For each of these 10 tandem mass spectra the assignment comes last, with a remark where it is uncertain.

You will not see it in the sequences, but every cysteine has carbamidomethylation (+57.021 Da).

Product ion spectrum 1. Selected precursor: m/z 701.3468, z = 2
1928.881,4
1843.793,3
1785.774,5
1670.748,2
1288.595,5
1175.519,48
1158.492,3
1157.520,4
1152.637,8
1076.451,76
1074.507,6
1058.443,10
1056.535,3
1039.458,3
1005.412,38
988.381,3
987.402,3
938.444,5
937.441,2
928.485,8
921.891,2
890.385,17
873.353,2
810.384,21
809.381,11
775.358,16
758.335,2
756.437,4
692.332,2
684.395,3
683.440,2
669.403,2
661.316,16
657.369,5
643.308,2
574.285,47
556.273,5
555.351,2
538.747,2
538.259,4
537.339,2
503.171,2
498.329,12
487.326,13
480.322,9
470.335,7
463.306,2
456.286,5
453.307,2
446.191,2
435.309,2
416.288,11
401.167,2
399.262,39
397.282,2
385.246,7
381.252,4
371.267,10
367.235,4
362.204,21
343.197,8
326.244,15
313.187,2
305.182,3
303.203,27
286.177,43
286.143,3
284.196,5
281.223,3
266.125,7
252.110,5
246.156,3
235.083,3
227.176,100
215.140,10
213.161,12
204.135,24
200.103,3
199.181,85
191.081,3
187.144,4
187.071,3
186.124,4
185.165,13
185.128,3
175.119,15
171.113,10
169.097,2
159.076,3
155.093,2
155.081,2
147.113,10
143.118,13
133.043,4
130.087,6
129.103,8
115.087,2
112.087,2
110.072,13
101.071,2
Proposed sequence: no peptide assigned
Precursor neutral mass: 1400.679 Da

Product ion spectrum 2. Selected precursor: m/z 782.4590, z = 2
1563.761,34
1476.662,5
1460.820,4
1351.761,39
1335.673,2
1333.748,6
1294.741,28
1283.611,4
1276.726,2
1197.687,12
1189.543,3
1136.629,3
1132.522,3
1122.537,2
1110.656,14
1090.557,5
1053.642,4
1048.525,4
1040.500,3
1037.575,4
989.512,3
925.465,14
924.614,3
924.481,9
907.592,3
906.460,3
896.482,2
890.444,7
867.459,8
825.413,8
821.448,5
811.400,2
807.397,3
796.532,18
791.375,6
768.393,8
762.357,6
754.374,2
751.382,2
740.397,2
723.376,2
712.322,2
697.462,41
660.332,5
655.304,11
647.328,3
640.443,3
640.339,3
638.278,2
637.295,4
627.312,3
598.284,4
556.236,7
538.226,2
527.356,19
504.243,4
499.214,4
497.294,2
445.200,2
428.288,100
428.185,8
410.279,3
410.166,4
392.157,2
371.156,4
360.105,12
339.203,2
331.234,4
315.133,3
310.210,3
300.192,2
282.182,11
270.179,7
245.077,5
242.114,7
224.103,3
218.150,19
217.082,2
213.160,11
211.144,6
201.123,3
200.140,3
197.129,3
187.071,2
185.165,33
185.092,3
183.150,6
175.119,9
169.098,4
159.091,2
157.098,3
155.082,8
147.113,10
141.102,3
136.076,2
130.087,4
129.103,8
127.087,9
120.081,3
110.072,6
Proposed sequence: no peptide assigned
Precursor neutral mass: 1562.903 Da

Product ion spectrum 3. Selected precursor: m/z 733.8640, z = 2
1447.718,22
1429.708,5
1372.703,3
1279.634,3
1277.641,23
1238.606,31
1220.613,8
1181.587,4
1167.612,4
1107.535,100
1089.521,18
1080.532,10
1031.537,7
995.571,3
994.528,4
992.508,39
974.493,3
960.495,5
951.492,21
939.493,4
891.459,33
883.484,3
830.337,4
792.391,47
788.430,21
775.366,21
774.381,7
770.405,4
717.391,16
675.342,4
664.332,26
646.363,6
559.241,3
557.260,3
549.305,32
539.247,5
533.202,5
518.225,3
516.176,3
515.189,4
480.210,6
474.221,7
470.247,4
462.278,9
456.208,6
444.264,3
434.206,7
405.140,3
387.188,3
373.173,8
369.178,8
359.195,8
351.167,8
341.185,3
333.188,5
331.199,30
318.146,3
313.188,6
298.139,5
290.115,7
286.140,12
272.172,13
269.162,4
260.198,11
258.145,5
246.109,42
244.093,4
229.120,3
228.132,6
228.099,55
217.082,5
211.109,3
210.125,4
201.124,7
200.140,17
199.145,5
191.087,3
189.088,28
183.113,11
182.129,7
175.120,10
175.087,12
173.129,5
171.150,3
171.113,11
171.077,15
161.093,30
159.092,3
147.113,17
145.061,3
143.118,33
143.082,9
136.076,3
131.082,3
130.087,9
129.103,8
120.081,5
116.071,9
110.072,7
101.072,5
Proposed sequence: unassigned
Precursor neutral mass: 1465.713 Da

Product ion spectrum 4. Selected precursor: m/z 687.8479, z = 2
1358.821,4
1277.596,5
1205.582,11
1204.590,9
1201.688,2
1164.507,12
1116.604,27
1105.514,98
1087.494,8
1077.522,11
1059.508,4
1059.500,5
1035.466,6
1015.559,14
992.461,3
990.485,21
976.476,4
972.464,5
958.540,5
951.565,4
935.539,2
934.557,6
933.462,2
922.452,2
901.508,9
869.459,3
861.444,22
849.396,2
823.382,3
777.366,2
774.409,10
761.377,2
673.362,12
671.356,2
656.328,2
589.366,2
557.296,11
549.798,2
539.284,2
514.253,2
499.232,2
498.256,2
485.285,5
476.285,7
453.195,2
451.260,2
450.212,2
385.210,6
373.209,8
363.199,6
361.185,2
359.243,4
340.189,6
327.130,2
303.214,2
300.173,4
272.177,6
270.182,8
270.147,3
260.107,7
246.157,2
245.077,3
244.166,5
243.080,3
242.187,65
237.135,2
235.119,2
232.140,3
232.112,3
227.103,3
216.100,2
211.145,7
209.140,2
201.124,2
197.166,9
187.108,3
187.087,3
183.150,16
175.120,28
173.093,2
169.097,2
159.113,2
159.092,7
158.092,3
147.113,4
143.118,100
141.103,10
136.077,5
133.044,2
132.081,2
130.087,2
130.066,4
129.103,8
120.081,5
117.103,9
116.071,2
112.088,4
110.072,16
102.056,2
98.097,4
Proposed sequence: unidentified
Precursor neutral mass: 1373.681 Da

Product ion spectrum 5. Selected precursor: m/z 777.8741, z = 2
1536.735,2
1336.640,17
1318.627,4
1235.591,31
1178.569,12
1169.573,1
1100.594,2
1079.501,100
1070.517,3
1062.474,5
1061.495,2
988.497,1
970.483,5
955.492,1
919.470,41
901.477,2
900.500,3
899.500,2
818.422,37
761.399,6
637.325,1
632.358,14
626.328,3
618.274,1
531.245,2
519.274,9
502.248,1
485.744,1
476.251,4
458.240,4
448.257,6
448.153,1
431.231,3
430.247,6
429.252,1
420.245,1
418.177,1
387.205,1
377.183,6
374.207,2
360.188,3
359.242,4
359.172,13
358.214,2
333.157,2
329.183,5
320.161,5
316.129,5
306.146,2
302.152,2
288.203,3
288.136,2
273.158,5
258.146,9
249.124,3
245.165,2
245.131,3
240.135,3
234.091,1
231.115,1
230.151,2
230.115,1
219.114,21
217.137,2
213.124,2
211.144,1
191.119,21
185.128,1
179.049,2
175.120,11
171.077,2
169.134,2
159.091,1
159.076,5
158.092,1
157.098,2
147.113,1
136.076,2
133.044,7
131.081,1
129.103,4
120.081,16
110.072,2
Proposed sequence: none found
Precursor neutral mass: 1553.734 Da

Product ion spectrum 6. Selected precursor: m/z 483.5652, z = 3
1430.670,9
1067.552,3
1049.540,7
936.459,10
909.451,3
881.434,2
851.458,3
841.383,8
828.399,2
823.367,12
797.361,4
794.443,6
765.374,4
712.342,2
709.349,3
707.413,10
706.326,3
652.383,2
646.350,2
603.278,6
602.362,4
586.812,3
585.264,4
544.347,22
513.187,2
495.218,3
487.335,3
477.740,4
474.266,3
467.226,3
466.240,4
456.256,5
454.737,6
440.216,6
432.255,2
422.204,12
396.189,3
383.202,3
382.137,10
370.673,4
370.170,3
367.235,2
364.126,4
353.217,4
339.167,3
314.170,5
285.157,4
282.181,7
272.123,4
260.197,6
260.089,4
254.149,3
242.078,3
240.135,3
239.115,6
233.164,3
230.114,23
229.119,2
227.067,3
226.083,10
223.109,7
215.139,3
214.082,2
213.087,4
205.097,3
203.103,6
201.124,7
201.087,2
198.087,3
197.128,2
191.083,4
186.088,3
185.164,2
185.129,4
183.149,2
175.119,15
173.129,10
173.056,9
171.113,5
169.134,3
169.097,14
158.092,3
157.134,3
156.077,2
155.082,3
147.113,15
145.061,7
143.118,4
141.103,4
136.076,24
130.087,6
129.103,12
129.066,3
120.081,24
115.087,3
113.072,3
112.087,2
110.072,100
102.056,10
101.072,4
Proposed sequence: unidentified
Precursor neutral mass: 1447.674 Da

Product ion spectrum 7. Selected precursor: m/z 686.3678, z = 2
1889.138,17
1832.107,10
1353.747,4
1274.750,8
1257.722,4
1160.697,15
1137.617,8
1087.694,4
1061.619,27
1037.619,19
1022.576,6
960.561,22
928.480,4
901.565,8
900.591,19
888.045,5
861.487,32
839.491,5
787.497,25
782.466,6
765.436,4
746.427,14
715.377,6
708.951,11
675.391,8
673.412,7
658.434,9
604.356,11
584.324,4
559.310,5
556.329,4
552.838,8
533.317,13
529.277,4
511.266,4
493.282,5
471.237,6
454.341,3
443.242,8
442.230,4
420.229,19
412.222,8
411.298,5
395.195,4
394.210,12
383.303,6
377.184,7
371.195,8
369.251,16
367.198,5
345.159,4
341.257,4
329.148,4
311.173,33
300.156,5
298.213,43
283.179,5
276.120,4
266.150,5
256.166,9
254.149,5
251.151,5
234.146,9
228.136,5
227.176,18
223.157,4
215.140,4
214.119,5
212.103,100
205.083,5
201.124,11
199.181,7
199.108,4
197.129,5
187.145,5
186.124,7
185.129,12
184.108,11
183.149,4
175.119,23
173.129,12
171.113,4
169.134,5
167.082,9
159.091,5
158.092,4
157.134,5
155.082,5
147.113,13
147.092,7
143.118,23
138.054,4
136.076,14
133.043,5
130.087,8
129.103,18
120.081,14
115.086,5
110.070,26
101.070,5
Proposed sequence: unknown
Precursor neutral mass: 1370.721 Da

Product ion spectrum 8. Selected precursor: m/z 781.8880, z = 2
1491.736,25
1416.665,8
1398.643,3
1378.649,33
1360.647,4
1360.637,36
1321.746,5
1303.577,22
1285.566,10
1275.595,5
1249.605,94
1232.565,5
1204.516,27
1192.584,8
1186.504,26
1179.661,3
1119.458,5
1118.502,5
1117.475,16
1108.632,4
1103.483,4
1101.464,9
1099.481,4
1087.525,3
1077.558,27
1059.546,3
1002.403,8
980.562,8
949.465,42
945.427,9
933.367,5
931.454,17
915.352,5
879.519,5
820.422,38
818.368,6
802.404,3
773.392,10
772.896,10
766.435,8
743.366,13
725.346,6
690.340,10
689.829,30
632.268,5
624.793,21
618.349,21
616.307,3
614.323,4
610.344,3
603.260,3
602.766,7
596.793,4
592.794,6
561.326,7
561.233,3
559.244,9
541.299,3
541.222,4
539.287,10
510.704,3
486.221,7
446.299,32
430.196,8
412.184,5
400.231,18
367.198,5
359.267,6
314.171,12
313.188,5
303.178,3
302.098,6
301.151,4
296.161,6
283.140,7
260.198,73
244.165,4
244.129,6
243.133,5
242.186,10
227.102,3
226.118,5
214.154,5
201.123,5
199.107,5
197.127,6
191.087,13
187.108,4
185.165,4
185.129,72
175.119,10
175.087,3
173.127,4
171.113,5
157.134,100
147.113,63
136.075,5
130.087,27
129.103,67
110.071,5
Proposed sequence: unknown
Precursor neutral mass: 1561.761 Da

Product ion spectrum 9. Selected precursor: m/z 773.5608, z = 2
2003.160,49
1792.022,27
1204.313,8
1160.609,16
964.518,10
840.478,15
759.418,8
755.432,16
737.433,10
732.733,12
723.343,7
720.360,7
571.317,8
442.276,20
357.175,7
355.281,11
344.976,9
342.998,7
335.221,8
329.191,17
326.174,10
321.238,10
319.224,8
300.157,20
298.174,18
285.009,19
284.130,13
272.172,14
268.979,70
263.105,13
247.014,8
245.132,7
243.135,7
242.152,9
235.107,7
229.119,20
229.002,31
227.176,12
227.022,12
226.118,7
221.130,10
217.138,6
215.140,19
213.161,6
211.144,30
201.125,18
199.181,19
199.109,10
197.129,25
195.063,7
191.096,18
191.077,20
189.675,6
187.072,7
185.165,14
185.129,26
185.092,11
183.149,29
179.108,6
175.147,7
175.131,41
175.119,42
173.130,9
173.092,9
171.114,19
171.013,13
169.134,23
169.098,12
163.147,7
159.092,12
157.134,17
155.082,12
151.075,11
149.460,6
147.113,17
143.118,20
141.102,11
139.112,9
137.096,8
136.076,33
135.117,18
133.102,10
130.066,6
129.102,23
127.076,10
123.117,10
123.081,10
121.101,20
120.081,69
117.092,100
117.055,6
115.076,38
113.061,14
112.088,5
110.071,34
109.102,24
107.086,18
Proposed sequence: no peptide assigned
Precursor neutral mass: 1545.107 Da

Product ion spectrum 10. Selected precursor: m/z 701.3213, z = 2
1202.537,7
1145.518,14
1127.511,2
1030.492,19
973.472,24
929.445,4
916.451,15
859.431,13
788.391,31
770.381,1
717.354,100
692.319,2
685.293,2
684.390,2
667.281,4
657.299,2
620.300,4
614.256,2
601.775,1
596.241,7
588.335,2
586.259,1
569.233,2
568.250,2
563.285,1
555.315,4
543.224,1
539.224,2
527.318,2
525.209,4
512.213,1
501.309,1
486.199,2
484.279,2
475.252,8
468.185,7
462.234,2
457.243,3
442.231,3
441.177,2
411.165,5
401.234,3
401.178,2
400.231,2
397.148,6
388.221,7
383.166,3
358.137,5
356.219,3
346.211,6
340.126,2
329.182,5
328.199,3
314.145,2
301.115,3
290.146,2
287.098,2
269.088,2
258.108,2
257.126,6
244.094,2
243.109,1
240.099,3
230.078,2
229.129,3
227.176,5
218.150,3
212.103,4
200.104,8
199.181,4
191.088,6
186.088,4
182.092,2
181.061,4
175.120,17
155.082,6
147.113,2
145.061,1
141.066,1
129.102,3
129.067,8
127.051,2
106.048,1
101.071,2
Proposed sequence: no reliable match
Precursor neutral mass: 1400.628 Da

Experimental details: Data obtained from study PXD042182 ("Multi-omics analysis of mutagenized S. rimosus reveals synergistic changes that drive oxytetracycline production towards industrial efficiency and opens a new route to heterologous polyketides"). Source organism: Streptomyces rimosus subsp. rimosus. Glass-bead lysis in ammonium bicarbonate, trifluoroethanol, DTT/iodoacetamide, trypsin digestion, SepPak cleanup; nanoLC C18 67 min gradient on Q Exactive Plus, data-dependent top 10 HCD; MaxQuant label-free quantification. Digestion of the proteins employed trypsin. Multiply charged fragments may be listed at their singly charged m/z, since the data were charge-deconvoluted.